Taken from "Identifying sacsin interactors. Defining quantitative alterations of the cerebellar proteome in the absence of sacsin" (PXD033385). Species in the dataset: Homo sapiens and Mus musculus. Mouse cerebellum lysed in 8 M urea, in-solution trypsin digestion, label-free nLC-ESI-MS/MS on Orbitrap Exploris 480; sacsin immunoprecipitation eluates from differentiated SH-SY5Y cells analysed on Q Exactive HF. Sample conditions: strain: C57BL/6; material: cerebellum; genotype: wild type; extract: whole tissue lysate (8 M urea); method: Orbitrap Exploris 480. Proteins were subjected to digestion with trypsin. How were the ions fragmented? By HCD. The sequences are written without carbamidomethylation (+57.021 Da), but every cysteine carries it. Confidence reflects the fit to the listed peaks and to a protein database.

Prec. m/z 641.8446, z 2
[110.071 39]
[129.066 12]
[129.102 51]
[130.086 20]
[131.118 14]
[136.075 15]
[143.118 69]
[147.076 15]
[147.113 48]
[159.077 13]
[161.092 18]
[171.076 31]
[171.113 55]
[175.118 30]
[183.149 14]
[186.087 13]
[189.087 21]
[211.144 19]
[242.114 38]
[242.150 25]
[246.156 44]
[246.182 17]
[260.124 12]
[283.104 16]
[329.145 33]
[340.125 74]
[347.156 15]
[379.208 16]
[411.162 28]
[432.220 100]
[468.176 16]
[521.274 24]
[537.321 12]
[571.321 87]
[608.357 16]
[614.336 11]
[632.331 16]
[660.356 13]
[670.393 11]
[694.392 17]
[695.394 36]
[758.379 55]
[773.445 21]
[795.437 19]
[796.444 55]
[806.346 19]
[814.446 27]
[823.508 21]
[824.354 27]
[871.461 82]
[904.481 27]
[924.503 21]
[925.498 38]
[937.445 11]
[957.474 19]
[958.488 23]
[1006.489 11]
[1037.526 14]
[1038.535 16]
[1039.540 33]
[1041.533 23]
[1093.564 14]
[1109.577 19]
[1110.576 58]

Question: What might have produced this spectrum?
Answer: LQHMILADDVK, probability 0.99

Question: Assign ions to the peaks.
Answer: 147.113 -> y1, 246.182 -> y2, 660.356 -> y6, 773.445 -> y7, 904.481 -> y8, 1041.533 -> y9, 521.274 -> y9^2, 242.150 -> b2, 379.208 -> b3, 129.102 -> y1-H2O, 130.086 -> y1-NH3, 110.071 -> imm. H

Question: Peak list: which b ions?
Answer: b2 and b3.